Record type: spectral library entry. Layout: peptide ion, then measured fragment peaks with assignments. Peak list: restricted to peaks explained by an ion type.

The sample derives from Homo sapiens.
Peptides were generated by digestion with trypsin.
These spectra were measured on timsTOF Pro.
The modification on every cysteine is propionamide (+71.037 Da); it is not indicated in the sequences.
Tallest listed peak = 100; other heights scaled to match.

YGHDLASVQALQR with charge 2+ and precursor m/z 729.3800
473.186:37 [b4];633.305:38 [b12-H2O++];647.850:49 [y12++];657.302:67 [b6];714.426:44 [y6];720.387:33 [parent-H2O++]
801.462:100 [y7];872.506:99 [y8];1100.598:81 [y10]
Certainty: 0.99

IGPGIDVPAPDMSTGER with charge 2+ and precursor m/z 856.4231
240.173:5 [a3];268.167:3 [b3];297.193:8 [a4];325.189:10 [b4];383.195:16 [internal PGID];385.210:3 [internal GIDV]
410.277:19 [a5];438.270:16 [b5];482.262:18 [internal PGIDV];525.303:4 [a6];535.290:19 [b6-H2O];549.261:6 [y5]
553.299:23 [b6];580.272:2 [y11++];624.371:23 [a7];634.356:14 [b7-H2O];652.366:49 [b7];680.301:10 [y6]
771.368:41 [y15++];799.876:11 [y16++];820.456:6 [b9];892.381:19 [y8];963.423:5 [y9];1060.472:100 [y10]
1159.542:11 [y11];1160.541:12 [y11 isotope];1274.565:24 [y12];1444.661:2 [y14]
Certainty: 0.99

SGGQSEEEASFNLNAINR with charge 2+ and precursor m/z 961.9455
289.162:50 [y2];402.247:20 [y3];417.175:24 [b5];473.287:39 [y4];528.204:19 [b6-H2O];529.190:20 [b6-NH3]
546.208:15 [b6];587.327:85 [y5];675.261:52 [b7];700.408:28 [y6];804.300:58 [b8];814.460:39 [y7]
875.334:59 [b9];952.956:75 [parent-H2O++];953.439:22 [parent-NH3++];953.938:29 [parent-NH3++ isotope];1048.555:100 [y9];1091.424:24 [b11-H2O]
1119.585:62 [y10];1248.628:36 [y11];1377.668:16 [y12]
Certainty: 0.99